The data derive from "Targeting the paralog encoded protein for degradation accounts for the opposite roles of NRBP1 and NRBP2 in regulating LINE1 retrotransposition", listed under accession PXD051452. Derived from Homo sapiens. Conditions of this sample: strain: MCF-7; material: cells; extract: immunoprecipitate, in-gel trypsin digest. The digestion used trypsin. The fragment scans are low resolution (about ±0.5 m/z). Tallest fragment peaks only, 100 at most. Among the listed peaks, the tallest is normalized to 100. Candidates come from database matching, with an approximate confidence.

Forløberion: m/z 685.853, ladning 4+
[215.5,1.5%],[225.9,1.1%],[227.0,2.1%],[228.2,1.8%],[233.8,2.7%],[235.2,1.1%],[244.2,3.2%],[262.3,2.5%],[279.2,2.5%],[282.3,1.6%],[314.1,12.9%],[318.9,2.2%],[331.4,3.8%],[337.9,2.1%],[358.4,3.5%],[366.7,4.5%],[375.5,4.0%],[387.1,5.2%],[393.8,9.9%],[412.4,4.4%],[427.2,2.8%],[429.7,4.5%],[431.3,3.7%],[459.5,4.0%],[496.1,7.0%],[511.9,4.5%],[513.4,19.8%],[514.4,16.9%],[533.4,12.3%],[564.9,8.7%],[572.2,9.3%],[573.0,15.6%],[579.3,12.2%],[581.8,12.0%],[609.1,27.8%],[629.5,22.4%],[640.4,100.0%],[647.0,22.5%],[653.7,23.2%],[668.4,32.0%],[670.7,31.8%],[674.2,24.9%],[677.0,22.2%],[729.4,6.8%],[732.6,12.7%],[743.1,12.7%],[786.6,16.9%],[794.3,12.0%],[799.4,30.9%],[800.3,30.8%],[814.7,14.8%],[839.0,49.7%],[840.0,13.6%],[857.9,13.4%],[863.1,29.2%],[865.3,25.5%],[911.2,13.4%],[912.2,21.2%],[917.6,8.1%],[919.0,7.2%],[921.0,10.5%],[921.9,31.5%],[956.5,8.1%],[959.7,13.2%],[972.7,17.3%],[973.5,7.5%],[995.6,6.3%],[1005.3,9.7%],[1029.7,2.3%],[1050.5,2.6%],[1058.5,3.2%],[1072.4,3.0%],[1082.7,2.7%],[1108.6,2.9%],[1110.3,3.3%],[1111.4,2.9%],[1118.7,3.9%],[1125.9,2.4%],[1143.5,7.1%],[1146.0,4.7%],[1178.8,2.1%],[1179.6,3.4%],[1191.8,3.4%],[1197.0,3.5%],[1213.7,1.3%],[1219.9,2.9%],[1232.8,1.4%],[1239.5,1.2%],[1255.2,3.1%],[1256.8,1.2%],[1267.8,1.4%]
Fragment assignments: y(6) 2+ (366.7), y(8) 2+ (459.5), b(14) 3+ (533.4), y(10) 2+ (572.2), b(11) 2+ or b(16) 3+ (609.1), b(17) 3+ (647.0), b(12)-H2O 2+ (668.4), b(18) 3+ (670.7), y(6) (732.6), b(13) 2+ (743.1), b(21) 3+ (794.3), b(14) 2+ (799.4), y(22) 3+ or b(15)-H2O 2+ (839.0), y(8) (917.6), b(18) 2+ (1005.3), y(19) 2+ (1110.3), y(10) (1143.5)
Sequence: LLAAH(ox)C(cam)IVGHQHMIPENALEEITK
Match confidence: tentative, 45%
Other candidates: LLAAHC(cam)IVGHQHM(ox)IPENALEEITK, doubtful, 15%
Observed mass: 2739.383 Da